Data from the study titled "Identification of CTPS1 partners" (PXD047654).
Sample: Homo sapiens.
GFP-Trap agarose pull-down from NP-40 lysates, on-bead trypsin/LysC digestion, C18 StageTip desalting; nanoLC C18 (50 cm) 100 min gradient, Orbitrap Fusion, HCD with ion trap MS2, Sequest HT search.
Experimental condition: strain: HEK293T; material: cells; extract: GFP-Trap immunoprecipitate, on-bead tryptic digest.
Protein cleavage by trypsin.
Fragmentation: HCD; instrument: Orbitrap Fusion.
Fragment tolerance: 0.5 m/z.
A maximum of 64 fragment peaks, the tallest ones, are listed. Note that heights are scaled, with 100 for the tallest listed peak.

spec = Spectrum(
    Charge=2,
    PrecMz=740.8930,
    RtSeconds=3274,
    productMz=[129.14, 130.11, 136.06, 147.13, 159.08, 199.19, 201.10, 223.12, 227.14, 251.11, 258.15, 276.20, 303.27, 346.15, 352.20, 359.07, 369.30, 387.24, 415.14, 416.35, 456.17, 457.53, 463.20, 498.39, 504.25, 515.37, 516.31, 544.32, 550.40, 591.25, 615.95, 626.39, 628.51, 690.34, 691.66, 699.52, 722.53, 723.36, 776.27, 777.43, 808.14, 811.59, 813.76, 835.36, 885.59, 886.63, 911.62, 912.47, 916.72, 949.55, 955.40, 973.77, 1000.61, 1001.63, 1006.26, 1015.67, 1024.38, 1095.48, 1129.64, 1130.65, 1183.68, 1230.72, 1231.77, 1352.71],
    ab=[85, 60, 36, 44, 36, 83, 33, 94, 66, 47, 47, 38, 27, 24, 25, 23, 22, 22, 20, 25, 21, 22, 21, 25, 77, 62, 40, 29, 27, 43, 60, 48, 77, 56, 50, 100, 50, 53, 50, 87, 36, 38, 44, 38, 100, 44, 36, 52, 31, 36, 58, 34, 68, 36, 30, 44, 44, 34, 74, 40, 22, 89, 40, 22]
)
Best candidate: SYTEDWAIVIRK - confident, 99%
Calculated mass: 1479.7722 Da
Error: -0.5 ppm
Bond coverage: 10 of 11
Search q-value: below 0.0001
Protein's organism: Homo sapiens
Observed mass: 1479.771 Da
Interpreted peaks: 699.52 is y6+; 885.59 is y7+; 223.12 is a2+; 1230.72 is y10+; 129.14 is y1-H2O+; 628.51 is y5+; 1129.64 is y9+; 1000.61 is y8+; 515.37 is y4+; 615.95 is y10++; 251.11 is b2+; 886.63 is y7+ isotope; 147.13 is y1+; 1231.77 is y10+ isotope; 1130.65 is y9+ isotope; 835.36 is b7-H2O+; 159.08 is imm(W); 136.06 is imm(Y); 1001.63 is y8+ isotope; 303.27 is y2+; 498.39 is y4-NH3+; 352.20 is b3+; 416.35 is y3+; 463.20 is b4-H2O+